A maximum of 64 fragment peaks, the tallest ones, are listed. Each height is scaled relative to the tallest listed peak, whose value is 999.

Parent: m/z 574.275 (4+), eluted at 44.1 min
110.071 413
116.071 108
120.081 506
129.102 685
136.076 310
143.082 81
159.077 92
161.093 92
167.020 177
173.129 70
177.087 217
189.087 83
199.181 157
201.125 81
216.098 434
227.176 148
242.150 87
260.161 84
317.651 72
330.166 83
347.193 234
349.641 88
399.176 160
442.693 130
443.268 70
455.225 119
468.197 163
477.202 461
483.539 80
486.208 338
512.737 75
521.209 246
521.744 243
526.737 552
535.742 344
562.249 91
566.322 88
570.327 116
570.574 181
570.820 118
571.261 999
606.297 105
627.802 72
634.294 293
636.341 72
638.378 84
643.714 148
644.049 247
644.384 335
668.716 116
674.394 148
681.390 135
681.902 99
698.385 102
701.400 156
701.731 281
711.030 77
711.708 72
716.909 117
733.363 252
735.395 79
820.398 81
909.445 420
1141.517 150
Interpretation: HGHDHNVSSVAIMPNGDHIVSA (fairly high, 90%)
Mods: none | Calculated monoisotopic mass: 2293.0658 Da | Share of listed intensity explained: 41% | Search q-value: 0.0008 | Protein: Platelet-activating factor acetylhydrolase IB subunit beta (PAFAH1B1, P43034) | Residues the ladder does not order: H1-N6, P14-V20, S21-A22
Explained peaks: imm. H 110.071 | y2-H2O 159.077 | y2 177.087 | b6²⁺ 349.641 | b7²⁺ 399.176 | b8²⁺ 442.693 | y9²⁺ 455.225 | b9-H2O²⁺ 477.202 | b9²⁺ 486.208 | int. PNGDH 521.209 | b10-H2O²⁺ 526.737 | b10²⁺ 535.742 | b11²⁺ 571.261 | b12²⁺ 627.802 | int. PNGDHI 634.294 | y9 909.445 | b11 1141.517

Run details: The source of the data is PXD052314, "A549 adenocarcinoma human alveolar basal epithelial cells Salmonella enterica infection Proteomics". The study's record names Escherichia coli and Homo sapiens. Conditions of this sample: strain: A549; material: cells. Sample preparation did not include digestion with a protease. MS/MS on Orbitrap Exploris 480, fragmentation by HCD.